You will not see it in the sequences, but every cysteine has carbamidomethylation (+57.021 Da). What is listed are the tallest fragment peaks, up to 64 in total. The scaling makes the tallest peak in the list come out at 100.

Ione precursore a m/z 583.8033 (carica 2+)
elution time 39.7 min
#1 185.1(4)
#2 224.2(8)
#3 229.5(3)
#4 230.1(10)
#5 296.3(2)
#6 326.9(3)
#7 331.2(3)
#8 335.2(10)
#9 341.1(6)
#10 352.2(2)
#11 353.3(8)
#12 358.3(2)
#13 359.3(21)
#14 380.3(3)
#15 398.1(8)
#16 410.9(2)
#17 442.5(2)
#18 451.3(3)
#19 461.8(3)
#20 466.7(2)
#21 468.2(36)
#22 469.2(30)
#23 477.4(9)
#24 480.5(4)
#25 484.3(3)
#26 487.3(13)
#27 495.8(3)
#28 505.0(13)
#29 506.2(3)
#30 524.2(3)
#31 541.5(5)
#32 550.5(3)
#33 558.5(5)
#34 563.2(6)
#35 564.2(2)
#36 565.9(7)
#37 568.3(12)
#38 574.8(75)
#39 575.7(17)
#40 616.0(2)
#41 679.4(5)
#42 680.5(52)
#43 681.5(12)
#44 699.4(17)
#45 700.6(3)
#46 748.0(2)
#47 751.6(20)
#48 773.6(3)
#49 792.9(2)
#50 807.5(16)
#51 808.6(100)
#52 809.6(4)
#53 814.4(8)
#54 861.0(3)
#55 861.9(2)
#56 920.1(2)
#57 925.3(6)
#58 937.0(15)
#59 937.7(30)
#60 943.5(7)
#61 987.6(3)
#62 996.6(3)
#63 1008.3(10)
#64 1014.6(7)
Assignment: TGAEGAVLDEAK[Label:13C(6)]
Reliability: 99%
Other possibilities: none close
Calculated mass: 1165.5922 Da
Bonds covered: 9 of 11
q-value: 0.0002
Stretches of unproven order: T1-G2, V7-L8
Assigned peaks:
m/z 808.6: y8
m/z 574.8: p-H2O(2+)
m/z 680.5: y6
m/z 468.2: y4
m/z 937.7: y9
m/z 359.3: b4
m/z 751.6: y7
m/z 699.4: b8
m/z 487.3: b6
m/z 505.0: y10(2+)
m/z 681.5: y6 M+1
m/z 568.3: b7-H2O
m/z 335.2: y3-H2O
m/z 230.1: b3
m/z 1008.3: y10
m/z 398.1: b5-H2O
m/z 353.3: y3
m/z 224.2: y2
m/z 814.4: b9
m/z 943.5: b10
m/z 1014.6: b11
m/z 809.6: y8 M+1
m/z 996.6: b11-H2O
m/z 331.2: a4
m/z 451.3: y4-NH3

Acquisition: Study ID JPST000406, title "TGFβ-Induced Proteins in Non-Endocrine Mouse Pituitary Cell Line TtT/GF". Species of origin: Mus musculus. Conditions of this sample: strain: TtT/GF; material: cultured cells; silac mix: vehicle (light) and SB431542 TGFβ receptor I inhibitor (heavy); fraction: fraction 3. Cleaved with trypsin. MS instrument: LTQ Orbitrap. Fragment masses are of low resolution, good to about 0.5 m/z.